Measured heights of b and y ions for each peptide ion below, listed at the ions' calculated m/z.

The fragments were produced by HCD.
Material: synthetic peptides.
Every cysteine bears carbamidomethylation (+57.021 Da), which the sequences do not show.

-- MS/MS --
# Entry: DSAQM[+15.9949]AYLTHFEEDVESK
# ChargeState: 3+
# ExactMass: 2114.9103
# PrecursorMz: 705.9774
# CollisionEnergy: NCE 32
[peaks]
147.11,220 = y1
203.07,480 = b2
234.14,999 = y2
274.10,150 = b3
363.19,230 = y3
402.16,150 = b4
462.26,330 = y4
549.20,100 = b5
560.25,430 = y9²⁺
577.28,130 = y5
610.78,410 = y10²⁺
620.23,80 = b6
667.32,420 = y11²⁺
706.33,310 = y6
748.85,549 = y12²⁺
784.37,879 = y13²⁺
835.37,400 = y7
857.89,859 = y14²⁺
921.91,140 = y15²⁺
957.43,120 = y16²⁺
982.44,619 = y8
997.43,20 = b9
1119.50,350 = y9
1134.49,30 = b10
1220.54,300 = y10
1333.63,130 = y11
1496.69,60 = y12
1567.73,50 = y13

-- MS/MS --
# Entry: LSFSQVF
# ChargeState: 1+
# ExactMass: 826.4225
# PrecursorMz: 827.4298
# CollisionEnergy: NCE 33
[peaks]
166.09,690 = y1
201.12,999 = b2
265.15,472 = y2
348.19,254 = b3
393.21,363 = y3
435.22,799 = b4
563.28,926 = b5
662.35,509 = b6

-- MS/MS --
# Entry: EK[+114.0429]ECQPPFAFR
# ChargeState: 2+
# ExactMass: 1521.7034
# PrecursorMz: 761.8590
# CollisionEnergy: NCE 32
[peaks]
175.12,90 = y1
372.19,90 = b2
393.22,80 = y3
501.23,80 = b3
637.35,170 = y5
734.40,999 = y6
862.46,110 = y7
1022.49,310 = y8
1151.53,360 = y9

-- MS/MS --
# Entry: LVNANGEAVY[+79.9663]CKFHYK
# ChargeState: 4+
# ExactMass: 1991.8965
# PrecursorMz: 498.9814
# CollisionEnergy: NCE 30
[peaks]
147.11,100 = y1
213.16,210 = b2
310.18,190 = y2
327.20,210 = b3
398.24,130 = b4
408.85,60 = y8³⁺
432.53,70 = y9³⁺
441.72,50 = y6²⁺
447.24,90 = y3
512.28,40 = b5
563.23,629 = y7²⁺
569.30,130 = b6
594.30,130 = y4
612.77,559 = y8²⁺
648.29,999 = y9²⁺
712.81,60 = y10²⁺
722.40,80 = y5
741.32,180 = y11²⁺
798.34,80 = y12²⁺
833.86,40 = y13²⁺
882.43,160 = y6
1125.46,190 = y7
1224.53,50 = y8

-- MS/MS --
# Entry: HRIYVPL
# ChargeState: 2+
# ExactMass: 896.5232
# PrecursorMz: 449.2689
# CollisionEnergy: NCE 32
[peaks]
132.10,20 = y1
229.15,999 = y2
285.66,140 = b4²⁺
294.17,80 = b2
335.20,90 = b5²⁺
383.72,30 = b6²⁺
407.25,40 = b3
570.31,380 = b4
669.38,709 = b5
760.47,10 = y6

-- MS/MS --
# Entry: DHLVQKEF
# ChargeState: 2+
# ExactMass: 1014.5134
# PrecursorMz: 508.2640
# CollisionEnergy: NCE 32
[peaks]
166.09,130 = y1
253.09,999 = b2
295.13,20 = y2
361.20,20 = b6²⁺
366.18,549 = b3
423.22,180 = y3
425.72,150 = b7²⁺
450.75,50 = y7²⁺
465.25,280 = b4
551.28,60 = y4
593.30,170 = b5
650.35,80 = y5
721.40,50 = b6
763.43,90 = y6
850.44,20 = b7

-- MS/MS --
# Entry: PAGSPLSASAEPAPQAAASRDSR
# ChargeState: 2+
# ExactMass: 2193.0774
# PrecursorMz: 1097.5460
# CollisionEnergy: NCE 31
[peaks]
262.15,999 = y2
941.47,166 = y19²⁺
968.47,166 = b11
1226.62,250 = y12
1932.94,250 = b21